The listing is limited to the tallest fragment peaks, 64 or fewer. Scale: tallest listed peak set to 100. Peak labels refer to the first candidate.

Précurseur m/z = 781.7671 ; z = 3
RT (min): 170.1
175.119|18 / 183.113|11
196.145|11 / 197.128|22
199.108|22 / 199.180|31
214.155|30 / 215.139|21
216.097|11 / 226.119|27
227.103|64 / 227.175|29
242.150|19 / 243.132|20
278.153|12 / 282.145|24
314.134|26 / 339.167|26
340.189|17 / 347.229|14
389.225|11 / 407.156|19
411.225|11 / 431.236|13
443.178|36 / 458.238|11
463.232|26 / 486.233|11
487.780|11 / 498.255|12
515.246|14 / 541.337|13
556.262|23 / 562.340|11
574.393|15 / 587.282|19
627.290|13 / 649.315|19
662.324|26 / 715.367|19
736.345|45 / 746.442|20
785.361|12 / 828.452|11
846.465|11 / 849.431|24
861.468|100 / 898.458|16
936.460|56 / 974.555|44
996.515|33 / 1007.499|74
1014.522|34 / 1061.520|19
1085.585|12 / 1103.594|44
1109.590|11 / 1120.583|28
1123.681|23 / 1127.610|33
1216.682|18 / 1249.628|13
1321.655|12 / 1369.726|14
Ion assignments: 347.229 is y3+ +TVK, 574.393 is y5+ +KV, 746.442 is y7+ +GD, 861.468 is y8+ +D, 431.236 is y8++, 974.555 is y9+ +L, 487.780 is y9++, 1103.594 is y10+ +E, 1216.682 is y11+ +I, 282.145 is b3+ +(pyro)-QVA, 339.167 is b4+ +G, 486.233 is b5+ +F, 587.282 is b6+ +T, 1014.522 is b10+, 1127.610 is b11+ +I, 1369.726 is b13+ +IE, 215.139 is y4-NH3++, 1085.585 is y10-H2O+, 996.515 is b10-H2O+, 1109.590 is b11-H2O+, 183.113 is a2+, 458.238 is a5+
First choice: (pyro)-QVAGFTKPTTIIELDGDKVTVK
Reliability: almost certain
Other candidates: none
Chemical formula: C106H175N25O34
Monoisotopic mass: 2342.2733 Da
Error: +2.6 ppm
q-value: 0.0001
Precursor neutral mass: 2342.279 Da

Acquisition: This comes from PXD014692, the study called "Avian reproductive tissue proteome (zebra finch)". This one is from Taeniopygia guttata. Recorded for this sample: run type: fraction series; extract: RIPA buffer protein extract, SDS-PAGE in-gel tryptic digest. Proteolysis: trypsin. The peptide ions were fragmented by HCD; the mass spectrometer was Q Exactive.